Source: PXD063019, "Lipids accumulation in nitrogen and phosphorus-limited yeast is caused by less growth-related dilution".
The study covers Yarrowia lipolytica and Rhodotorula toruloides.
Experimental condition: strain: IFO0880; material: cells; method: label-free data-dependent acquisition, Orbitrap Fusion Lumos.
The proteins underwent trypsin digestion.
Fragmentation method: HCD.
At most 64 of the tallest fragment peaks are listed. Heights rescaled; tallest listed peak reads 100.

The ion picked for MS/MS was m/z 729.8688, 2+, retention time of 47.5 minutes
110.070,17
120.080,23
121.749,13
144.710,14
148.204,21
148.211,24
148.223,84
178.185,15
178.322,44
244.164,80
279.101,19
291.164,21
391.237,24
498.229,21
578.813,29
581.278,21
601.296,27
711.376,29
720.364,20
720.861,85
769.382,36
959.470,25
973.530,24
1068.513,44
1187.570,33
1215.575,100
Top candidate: ETIRPGDGQNFPK, 80%
Measured neutral mass: 1457.723 Da
Assignments:
m/z 120.080: imm. F
m/z 244.164: y2
m/z 391.237: y3
m/z 720.861: parent-H2O++
m/z 769.382: b7
m/z 959.470: y9
m/z 1068.513: b10
m/z 1215.575: b11